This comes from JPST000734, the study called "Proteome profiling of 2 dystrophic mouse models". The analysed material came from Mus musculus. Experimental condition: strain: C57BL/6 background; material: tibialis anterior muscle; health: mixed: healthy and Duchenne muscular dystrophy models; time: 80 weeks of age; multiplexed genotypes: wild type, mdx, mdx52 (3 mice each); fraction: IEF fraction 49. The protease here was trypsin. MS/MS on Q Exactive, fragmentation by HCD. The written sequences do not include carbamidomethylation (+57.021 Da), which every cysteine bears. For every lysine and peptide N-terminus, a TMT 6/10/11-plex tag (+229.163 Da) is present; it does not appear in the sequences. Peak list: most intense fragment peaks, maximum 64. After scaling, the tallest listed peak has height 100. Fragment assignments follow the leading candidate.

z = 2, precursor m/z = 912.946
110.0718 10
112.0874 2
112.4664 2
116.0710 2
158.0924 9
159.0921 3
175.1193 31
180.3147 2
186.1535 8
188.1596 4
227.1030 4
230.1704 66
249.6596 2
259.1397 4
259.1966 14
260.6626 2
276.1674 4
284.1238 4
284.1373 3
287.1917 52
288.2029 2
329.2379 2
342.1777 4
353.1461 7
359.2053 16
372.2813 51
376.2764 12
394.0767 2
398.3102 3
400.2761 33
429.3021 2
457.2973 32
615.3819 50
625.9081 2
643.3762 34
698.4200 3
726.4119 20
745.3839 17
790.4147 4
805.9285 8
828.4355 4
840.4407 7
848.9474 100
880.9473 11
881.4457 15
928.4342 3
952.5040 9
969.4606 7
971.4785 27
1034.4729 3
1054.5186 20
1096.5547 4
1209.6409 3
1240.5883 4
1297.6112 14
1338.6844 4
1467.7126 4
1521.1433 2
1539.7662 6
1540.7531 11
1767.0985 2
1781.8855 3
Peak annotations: 175.1193 -> y1; 276.1674 -> y2; 287.1917 -> b1; 400.2761 -> b2; 457.2973 -> b3; 643.3762 -> b4; 790.4147 -> b5; 158.0924 -> y1-NH3; 259.1397 -> y2-NH3; 359.2053 -> y3-CH4SO; 745.3839 -> y7-CH4SO; 971.4785 -> y9-CH4SO; 726.4119 -> b5-CH4SO; 952.5040 -> b7-CH4SO; 1209.6409 -> b10-CH4SO; 1338.6844 -> b11-CH4SO; 259.1966 -> a1; 372.2813 -> a2; 429.3021 -> a3; 615.3819 -> a4; 880.9473 -> parent-CH4SO++; 284.1238 -> int. PEG; 112.0874 -> immonium R-NH3; 159.0921 -> immonium W; 230.1704 -> whole tag; 881.4457 -> parent-CH4SO++ M+1
Proposed sequence: GIGWM[+15.9949]PEGSIEM[+15.9949]TR (very high)
Molecular formula: C75[13C]4H126N19[15N]O25S2
Bond coverage: 7 of 13
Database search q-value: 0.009
Species: Mus musculus
Neutral mass: 1823.877 Da
Order taken from the database: P6-M12